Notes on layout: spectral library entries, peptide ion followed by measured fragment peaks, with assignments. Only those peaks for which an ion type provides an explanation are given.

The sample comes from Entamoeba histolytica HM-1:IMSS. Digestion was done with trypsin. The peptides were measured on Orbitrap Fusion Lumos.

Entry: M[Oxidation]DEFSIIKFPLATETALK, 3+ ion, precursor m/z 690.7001
(199.071,138) "b2-CH4SO"
(242.186,276) "y2-H2O"
(260.198,90) "y2"
(263.070,450) "b2"
(282.181,68) "internal-PLA"
(328.113,160) "b3-CH4SO"
(330.182,113) "internal-FSI-H2O"
(331.235,52) "y3"
(348.192,60) "internal-FSI"
(392.113,364) "b3"
(403.183,72) "internal-ATET"
(432.283,137) "y4"
(472.276,308) "y9^2"
(539.181,110) "b4"
(545.812,53) "y10^2"
(561.326,60) "y5"
(608.202,92) "b5-H2O"
(609.858,56) "y11^2"
(626.213,54) "b5"
(662.373,191) "y6"
(675.296,77) "b6-CH4SO"
(721.285,67) "b6-H2O"
(733.409,436) "y7"
(766.456,64) "y14^2"
(839.988,71) "y15^2"
(846.496,186) "y8"
(925.530,78) "y9-H2O"
(943.544,999) "y9"
(1072.611,86) "y10-H2O"
(1090.612,411) "y10"
(1218.706,147) "y11"
Posterior probability: 99%

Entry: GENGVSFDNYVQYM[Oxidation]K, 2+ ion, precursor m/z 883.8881
(159.076,230) "a2"
(187.071,456) "b2"
(226.119,117) "internal-GVS-H2O"
(230.150,84) "y2-CH4SO"
(244.129,46) "internal-GVS"
(271.140,327) "internal-NGV"
(283.103,103) "b3-H2O"
(284.088,52) "b3-NH3"
(294.148,398) "y2"
(301.114,189) "b3"
(330.141,74) "a4"
(340.127,111) "b4-H2O"
(341.108,101) "b4-NH3"
(358.136,558) "b4"
(391.199,56) "internal-YVQ"
(393.142,69) "internal-DNY"
(393.214,165) "y3-CH4SO"
(439.196,81) "b5-H2O"
(440.177,142) "b5-NH3"
(464.177,55) "internal-SFDN"
(492.210,59) "internal-DNYV"
(521.272,243) "y4-CH4SO"
(527.209,54) "b6-NH3"
(567.260,177) "y4-H2O"
(568.243,239) "y4-NH3"
(585.270,520) "y4"
(620.341,168) "y5-CH4SO"
(684.338,297) "y5"
(783.405,84) "y6-CH4SO"
(847.401,160) "y6"
(897.448,160) "y7-CH4SO"
(961.445,206) "y7"
(1012.472,265) "y8-CH4SO"
(1076.471,346) "y8"
(1159.541,245) "y9-CH4SO"
(1223.540,290) "y9"
(1246.573,942) "y10-CH4SO"
(1292.559,64) "b12-H2O"
(1310.571,999) "b12"
(1345.639,77) "y11-CH4SO"
(1402.662,89) "y12-CH4SO"
(1409.639,93) "y11"
(1466.659,82) "y12"
Posterior probability: 99%

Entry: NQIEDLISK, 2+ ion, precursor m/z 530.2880
(129.102,999) "y1-H2O"
(130.086,358) "y1-NH3"
(147.113,668) "y1"
(216.134,163) "y2-H2O"
(226.082,490) "b2-NH3"
(234.145,835) "y2"
(243.109,683) "b2"
(347.229,262) "y3"
(356.193,80) "b3"
(358.161,492) "internal-IED"
(460.313,227) "y4"
(464.261,139) "y8-H2O^2"
(471.244,265) "internal-IEDL"
(575.340,326) "y5"
(686.371,319) "y6-H2O"
(704.382,957) "y6"
(817.465,787) "y7"
Posterior probability: 99%

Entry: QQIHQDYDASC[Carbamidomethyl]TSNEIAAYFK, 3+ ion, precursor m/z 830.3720
(202.082,114) "internal-SN"
(207.113,90) "internal-AY-CO"
(216.098,146) "internal-QD-CO"
(234.091,122) "internal-C[Carbamidomethyl]T-CO"
(235.107,116) "internal-AY"
(239.114,139) "b2-H2O"
(240.098,287) "b2-NH3"
(244.093,299) "internal-QD"
(248.070,158) "internal-SC[Carbamidomethyl]"
(257.124,208) "b2"
(262.086,138) "internal-C[Carbamidomethyl]T"
(266.125,88) "internal-HQ"
(276.172,88) "y2-H2O"
(279.098,179) "internal-DY"
(294.181,822) "y2"
(306.145,131) "internal-AAY"
(331.126,159) "internal-SNE"
(352.198,107) "b3-H2O"
(357.177,171) "internal-NEI"
(366.675,244) "b6-H2O^2"
(370.209,91) "b3"
(381.153,86) "internal-HQD"
(432.174,103) "internal-TSNE"
(457.245,687) "y3"
(489.256,162) "b4-H2O"
(490.239,184) "b4-NH3"
(505.720,724) "b8-H2O^2"
(507.269,171) "b4"
(514.725,527) "b8^2"
(528.282,603) "y4"
(541.237,322) "b9-H2O^2"
(550.244,228) "b9^2"
(584.755,272) "b10-H2O^2"
(585.248,180) "b10-NH3^2"
(593.759,119) "b10^2"
(599.318,999) "y5"
(617.314,99) "b5-H2O"
(618.299,188) "b5-NH3"
(635.328,117) "b5"
(712.402,695) "y6"
(732.341,142) "b6-H2O"
(733.326,599) "b6-NH3"
(750.359,145) "b6"
(823.437,98) "y7-H2O"
(841.445,387) "y7"
(880.356,111) "b15-H2O^2"
(880.845,118) "b15-NH3^2"
(889.356,99) "b15^2"
(896.391,272) "b7-NH3"
(955.487,605) "y8"
(1010.433,246) "b8-H2O"
(1011.418,806) "b8-NH3"
(1025.500,154) "y9-NH3"
(1028.442,320) "b8"
(1042.520,983) "y9"
(1082.450,405) "b9-NH3"
(1099.476,350) "b9"
(1126.546,119) "y10-NH3"
(1143.567,783) "y10"
(1168.498,366) "b10-H2O"
(1186.511,312) "b10"
(1303.597,294) "y11"
(1390.632,172) "y12"
Posterior probability: 99%

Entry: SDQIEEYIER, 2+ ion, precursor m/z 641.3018
(136.076,129) "immonium Y"
(158.092,13) "y1-NH3"
(175.071,126) "a2"
(175.119,232) "y1"
(185.056,19) "b2-H2O"
(203.066,225) "b2"
(214.155,58) "internal-QI-CO"
(215.139,30) "internal-IE-CO"
(216.098,13) "internal-DQ-CO"
(225.124,27) "internal-IE-H2O"
(241.082,19) "internal-EE-H2O"
(242.150,27) "internal-QI"
(243.134,35) "internal-IE"
(244.093,97) "internal-DQ"
(259.093,49) "internal-EE"
(287.135,23) "y2-NH3"
(303.130,33) "a3"
(304.161,94) "y2"
(313.114,50) "b3-H2O"
(314.097,30) "b3-NH3"
(331.125,349) "b3"
(357.177,13) "internal-DQI"
(400.220,21) "y3-NH3"
(404.146,17) "internal-EEY-H2O"
(416.215,28) "a4"
(417.246,105) "y3"
(422.155,28) "internal-EEY"
(444.210,33) "b4"
(531.266,140) "y8-H2O^2"
(580.309,255) "y4"
(691.341,39) "y5-H2O"
(709.351,350) "y5"
(820.384,109) "y6-H2O"
(838.393,999) "y6"
(933.466,14) "y7-H2O"
(951.477,476) "y7"
(1061.522,18) "y8-H2O"
(1062.510,98) "y8-NH3"
(1079.536,77) "y8"
Posterior probability: 99%